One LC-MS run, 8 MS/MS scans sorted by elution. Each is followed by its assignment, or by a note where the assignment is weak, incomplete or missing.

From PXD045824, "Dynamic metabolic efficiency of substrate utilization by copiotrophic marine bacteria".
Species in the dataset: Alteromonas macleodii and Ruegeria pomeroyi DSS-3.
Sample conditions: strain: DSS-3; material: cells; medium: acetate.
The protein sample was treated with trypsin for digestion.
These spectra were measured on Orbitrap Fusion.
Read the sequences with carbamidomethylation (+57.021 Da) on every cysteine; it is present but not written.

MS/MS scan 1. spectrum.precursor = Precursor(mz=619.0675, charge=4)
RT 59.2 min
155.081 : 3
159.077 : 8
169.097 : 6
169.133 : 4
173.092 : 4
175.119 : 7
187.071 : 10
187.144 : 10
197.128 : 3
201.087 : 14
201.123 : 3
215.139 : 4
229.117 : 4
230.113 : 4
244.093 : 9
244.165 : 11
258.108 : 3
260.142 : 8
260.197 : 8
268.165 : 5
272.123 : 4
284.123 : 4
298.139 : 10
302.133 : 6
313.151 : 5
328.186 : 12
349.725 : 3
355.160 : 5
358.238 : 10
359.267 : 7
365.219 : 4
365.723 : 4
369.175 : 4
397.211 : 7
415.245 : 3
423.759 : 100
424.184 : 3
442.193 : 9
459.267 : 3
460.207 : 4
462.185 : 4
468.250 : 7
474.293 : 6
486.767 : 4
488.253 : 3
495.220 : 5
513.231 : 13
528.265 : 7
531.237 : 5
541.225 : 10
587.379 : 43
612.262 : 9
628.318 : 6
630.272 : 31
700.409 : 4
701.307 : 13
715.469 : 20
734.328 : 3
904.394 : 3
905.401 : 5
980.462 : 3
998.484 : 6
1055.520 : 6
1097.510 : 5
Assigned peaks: none made
Call: unidentified

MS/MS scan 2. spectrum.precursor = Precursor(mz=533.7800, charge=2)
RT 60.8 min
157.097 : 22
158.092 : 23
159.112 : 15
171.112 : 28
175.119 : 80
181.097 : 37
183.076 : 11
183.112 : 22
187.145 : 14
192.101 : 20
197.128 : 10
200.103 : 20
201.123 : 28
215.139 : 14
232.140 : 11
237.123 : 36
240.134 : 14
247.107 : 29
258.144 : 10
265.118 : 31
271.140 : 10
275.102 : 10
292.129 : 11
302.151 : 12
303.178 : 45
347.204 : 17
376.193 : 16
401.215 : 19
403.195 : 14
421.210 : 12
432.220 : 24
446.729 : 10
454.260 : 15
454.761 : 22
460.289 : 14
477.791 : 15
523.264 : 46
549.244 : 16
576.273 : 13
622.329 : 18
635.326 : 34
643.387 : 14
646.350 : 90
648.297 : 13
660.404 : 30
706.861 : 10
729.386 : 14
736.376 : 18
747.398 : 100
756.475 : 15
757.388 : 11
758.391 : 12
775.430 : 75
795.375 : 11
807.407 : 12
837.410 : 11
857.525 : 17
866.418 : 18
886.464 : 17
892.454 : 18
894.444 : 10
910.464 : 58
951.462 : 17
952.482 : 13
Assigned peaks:
- 175.12: y1
- 232.14: y2
- 303.18: y3
- 432.22: y4
- 646.35: y6
- 747.40: y7
- 910.46: y8
- 157.10: b2
- 421.21: b4
- 158.09: y1-NH3
- 729.39: y7-H2O
- 446.73: y8-H2O++
- 302.15: b3-H2O
- 403.20: b4-H2O
Call: GVYTLTEAGR - confident, 98%
Elemental formula: C46H75N13O16; Stretches of unproven order: G1-V2, L5-T6
Probable second peptide in the scan: LGSANVFSNR [z=2] - b2 171.11, b3 258.14, y3 376.19, y4 523.26, y5 622.33, y6 736.38, y7 807.41, y8 894.44, y9 951.46

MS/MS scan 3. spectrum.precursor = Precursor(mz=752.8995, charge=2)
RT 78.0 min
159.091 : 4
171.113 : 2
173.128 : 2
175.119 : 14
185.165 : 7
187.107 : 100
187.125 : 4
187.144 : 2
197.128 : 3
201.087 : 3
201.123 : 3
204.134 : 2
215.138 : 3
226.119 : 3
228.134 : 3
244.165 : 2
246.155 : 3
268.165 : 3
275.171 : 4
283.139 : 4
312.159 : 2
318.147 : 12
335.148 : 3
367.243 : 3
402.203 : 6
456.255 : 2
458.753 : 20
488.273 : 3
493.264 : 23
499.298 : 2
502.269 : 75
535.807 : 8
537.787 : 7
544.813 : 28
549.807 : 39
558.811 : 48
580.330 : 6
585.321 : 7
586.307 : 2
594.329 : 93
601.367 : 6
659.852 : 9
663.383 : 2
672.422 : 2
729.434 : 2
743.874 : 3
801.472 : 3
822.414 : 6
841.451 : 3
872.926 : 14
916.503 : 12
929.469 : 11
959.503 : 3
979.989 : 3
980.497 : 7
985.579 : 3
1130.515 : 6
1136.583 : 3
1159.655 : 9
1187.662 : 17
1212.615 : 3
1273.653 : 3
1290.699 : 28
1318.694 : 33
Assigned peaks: none made
Call: no reliable match

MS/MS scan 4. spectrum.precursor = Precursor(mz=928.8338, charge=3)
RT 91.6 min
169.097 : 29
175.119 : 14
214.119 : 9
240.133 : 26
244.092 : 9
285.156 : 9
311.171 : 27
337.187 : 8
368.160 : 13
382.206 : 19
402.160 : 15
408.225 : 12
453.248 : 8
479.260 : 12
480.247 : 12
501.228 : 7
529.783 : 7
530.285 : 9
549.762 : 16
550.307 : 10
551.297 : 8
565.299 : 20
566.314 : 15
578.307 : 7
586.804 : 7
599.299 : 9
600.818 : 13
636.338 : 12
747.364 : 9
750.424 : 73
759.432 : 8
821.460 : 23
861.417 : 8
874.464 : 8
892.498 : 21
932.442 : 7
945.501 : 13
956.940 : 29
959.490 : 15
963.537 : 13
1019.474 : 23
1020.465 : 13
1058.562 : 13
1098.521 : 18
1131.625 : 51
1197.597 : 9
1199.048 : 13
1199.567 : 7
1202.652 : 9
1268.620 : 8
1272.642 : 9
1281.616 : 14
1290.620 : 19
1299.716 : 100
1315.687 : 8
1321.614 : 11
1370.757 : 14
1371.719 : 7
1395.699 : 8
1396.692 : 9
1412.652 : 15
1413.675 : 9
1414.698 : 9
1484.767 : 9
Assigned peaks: none made
Call: unassigned
Several fragments fit a peptide of similar m/z: AASRPVNDSAEVAQVGTISANGESEIGR [z=3] - y1 175.12, y7 747.36, y9 932.44, y10 1019.47, b11 1098.52, b13 1268.62

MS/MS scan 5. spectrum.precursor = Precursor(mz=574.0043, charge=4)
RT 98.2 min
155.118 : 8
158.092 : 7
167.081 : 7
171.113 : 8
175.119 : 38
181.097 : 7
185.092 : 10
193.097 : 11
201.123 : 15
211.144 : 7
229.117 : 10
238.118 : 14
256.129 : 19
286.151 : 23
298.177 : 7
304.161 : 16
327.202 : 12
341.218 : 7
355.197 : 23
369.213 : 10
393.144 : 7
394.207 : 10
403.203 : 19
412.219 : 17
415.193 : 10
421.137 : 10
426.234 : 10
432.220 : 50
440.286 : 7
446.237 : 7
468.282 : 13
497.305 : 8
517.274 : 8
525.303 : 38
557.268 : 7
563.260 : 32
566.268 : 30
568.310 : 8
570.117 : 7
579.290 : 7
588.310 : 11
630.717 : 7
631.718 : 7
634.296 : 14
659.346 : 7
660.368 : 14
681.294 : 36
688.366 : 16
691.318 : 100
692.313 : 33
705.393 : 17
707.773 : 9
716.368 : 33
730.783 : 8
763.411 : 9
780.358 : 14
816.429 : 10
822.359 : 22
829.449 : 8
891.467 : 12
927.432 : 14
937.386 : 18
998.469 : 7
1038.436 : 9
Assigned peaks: none made
Call: no peptide assigned

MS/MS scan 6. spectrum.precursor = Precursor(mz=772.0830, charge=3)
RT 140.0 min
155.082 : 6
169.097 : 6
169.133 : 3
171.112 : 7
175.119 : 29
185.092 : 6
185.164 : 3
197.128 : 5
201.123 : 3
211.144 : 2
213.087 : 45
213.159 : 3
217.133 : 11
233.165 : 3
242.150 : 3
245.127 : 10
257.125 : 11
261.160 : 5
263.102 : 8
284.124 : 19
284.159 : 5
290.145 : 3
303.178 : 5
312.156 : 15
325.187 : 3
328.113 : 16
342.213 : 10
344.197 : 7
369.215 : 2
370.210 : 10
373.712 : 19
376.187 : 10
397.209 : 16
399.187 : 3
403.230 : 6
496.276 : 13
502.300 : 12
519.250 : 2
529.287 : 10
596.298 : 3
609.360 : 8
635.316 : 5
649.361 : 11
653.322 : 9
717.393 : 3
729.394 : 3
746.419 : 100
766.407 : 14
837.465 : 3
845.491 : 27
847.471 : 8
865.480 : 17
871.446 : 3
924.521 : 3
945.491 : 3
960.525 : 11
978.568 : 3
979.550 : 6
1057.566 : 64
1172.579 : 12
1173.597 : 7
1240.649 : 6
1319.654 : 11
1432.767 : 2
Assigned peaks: none made
Call: no confident match

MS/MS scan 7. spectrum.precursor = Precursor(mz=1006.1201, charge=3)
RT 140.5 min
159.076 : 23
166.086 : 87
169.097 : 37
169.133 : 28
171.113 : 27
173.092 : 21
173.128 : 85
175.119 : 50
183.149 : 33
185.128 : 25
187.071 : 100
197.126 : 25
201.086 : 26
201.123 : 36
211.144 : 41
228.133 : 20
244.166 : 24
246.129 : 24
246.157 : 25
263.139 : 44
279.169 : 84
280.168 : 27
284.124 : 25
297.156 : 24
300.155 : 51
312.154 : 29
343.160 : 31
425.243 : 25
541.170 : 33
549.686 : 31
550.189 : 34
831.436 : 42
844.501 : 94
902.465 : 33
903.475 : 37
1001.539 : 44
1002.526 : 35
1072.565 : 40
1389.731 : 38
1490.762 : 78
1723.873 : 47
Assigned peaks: none made
Call: unassigned

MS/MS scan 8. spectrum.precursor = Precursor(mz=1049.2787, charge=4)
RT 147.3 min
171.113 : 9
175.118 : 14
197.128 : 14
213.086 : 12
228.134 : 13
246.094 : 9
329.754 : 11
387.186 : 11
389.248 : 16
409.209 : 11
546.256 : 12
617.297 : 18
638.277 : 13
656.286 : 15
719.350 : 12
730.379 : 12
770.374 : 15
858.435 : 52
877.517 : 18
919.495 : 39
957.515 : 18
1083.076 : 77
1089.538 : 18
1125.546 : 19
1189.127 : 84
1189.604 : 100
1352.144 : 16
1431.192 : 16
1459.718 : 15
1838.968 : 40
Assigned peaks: none made
Call: not identified